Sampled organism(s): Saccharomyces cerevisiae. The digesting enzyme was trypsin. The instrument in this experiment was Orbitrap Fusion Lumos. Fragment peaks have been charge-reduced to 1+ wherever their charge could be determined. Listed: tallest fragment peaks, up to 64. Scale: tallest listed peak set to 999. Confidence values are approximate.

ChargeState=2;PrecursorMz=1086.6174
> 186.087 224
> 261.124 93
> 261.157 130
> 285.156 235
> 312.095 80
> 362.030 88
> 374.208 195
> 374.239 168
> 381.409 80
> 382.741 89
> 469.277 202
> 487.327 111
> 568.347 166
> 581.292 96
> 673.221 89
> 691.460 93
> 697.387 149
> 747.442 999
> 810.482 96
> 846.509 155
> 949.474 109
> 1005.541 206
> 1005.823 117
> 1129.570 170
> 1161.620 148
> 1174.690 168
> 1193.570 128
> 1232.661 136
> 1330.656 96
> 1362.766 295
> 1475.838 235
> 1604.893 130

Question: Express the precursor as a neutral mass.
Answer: Neutral mass: 2171.220 Da; formula: (m/z − 1.00728) × 2.

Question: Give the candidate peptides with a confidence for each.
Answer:
- GQVLAVEISTSQIVPYILNK [99%]

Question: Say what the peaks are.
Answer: 747.44 is y6, 1362.77 is y12, 1475.84 is y13, 285.16 is b3, 186.09 is b2, 469.28 is b5, 374.21 is internal PYI, 374.24 is y3, 1174.69 is y10, 568.35 is b6, 846.51 is y7, 697.39 is b7, 261.16 is y2, 1604.89 is y14, 487.33 is y4, 810.48 is b8, 261.12 is internal PY